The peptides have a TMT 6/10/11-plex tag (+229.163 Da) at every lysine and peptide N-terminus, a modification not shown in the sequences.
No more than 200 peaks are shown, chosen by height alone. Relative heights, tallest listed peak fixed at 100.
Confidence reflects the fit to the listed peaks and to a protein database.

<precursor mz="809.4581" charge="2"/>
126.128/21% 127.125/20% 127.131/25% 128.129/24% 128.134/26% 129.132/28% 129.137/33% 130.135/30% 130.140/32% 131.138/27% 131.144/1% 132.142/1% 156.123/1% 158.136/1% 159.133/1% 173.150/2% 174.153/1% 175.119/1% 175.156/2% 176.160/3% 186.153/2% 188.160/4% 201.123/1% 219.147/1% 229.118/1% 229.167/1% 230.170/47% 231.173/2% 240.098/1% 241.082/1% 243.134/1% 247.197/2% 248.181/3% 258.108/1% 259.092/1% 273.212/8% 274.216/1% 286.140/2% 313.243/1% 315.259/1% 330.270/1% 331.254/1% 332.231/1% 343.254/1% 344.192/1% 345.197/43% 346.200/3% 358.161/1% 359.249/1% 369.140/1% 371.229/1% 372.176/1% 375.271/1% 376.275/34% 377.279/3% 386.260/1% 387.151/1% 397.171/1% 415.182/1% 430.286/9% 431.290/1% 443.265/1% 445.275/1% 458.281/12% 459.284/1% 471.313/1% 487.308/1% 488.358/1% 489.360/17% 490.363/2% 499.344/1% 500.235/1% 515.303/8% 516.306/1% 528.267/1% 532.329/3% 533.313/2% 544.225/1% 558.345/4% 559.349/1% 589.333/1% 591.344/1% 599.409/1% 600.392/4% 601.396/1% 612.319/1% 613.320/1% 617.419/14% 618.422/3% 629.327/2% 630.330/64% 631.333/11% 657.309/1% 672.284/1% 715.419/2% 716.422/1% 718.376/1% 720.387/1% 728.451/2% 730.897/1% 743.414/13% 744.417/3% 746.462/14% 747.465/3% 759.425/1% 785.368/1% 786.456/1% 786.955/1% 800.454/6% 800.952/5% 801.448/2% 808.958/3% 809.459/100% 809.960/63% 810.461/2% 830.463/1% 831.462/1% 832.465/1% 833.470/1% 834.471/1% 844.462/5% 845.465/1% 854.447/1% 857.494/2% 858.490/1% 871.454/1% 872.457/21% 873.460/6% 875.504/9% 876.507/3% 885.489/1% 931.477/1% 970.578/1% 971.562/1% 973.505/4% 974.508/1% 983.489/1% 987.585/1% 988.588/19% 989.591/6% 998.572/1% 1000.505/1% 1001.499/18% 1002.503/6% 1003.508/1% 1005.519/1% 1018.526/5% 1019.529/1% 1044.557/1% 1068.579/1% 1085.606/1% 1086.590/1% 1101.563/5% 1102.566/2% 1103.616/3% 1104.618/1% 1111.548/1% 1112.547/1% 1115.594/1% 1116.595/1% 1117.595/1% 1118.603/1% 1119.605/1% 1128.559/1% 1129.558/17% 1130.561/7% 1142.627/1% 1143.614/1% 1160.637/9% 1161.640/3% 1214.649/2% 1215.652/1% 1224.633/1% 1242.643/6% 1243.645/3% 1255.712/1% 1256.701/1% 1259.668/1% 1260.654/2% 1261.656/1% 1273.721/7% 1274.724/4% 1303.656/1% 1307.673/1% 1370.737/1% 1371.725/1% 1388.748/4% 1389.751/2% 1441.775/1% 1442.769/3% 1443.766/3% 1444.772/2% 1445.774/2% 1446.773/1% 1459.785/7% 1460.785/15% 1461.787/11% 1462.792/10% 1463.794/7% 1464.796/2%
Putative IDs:
#1 DLGDLEEQLK (99%)
Elemental formula: C65[13C]8H122N14[15N]2O24
Monoisotopic mass: 1616.9027 Da
Bonds covered: 9 of 9
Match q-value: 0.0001
Taxon: Drosophila melanogaster
Precursor neutral mass: 1616.902 Da
Annotated peaks: 126.128: reporter; 127.125: reporter; 127.131: reporter; 128.129: reporter; 128.134: reporter; 129.132: reporter; 129.137: reporter; 130.135: reporter; 130.140: reporter; 131.138: reporter; 131.144: reporter; 132.142: reporter iso1; 201.123: internal DL-CO; 229.118: internal DL; 230.170: intact tag; 231.173: intact tag iso1; 240.098: internal EQ-H2O; 241.082: internal EE-H2O; 243.134: internal LE; 258.108: internal EQ; 259.092: internal EE; 286.140: internal LGD; 345.197: b1; 346.200: b1 iso1; 358.161: internal DLE; 359.249: y1-NH3; 369.140: internal EEQ-H2O; 372.176: internal LEE; 376.275: y1; 377.279: y1 iso1; 387.151: internal EEQ; 415.182: internal GDLE; 430.286: a2; 431.290: a2 iso1; 458.281: b2; 459.284: b2 iso1; 487.308: a3; 489.360: y2; 490.363: y2 iso1; 500.235: internal LEEQ; 515.303: b3; 516.306: b3 iso1; 599.409: y3-H2O; 600.392: y3-NH3; 601.396: y3-NH3 iso1; 612.319: b4-H2O; 613.320: b4-H2O iso1; 617.419: y3; 618.422: y3 iso1; 630.330: b4; 631.333: b4 iso1; 715.419: a5; 716.422: a5 iso1; 728.451: y4-H2O; 743.414: b5; 744.417: b5 iso1; 746.462: y4; 747.465: y4 iso1; 800.454: precursor-H2O++; 800.952: precursor-H2O++ iso1; 801.448: precursor-H2O++ iso2; 809.459: precursor++; 809.960: precursor++ iso1; 810.461: precursor++ iso2; 844.462: a6; 845.465: a6 iso1; 854.447: b6-H2O; 857.494: y5-H2O; 858.490: y5-H2O iso1; 872.457: b6; 873.460: b6 iso1; 875.504: y5; 876.507: y5 iso1; 970.578: y6-H2O; 971.562: y6-NH3; 973.505: a7; 974.508: a7 iso1; 983.489: b7-H2O; 988.588: y6; 989.591: y6 iso1; 1001.499: b7; 1002.503: b7 iso1; 1003.508: b7 iso2; 1085.606: y7-H2O; 1086.590: y7-NH3; 1101.563: a8; 1102.566: a8 iso1; 1103.616: y7; 1104.618: y7 iso1; 1111.548: b8-H2O; 1112.547: b8-H2O iso1; 1129.558: b8; 1130.561: b8 iso1; 1142.627: y8-H2O; 1143.614: y8-NH3; 1160.637: y8; 1161.640: y8 iso1; 1214.649: a9; 1215.652: a9 iso1; 1224.633: b9-H2O; 1242.643: b9; 1243.645: b9 iso1; 1255.712: y9-H2O; 1273.721: y9; 1274.724: y9 iso1

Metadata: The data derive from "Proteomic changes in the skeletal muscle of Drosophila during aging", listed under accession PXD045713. The sample comes from Drosophila melanogaster. The sample: run type: fraction series; strain: w1118; material: thorax (skeletal muscle), male; mixed conditions: age 1 week and 8 weeks; fraction: 6. Cleavage enzyme: trypsin. Instrument and fragmentation method: Orbitrap Fusion, HCD.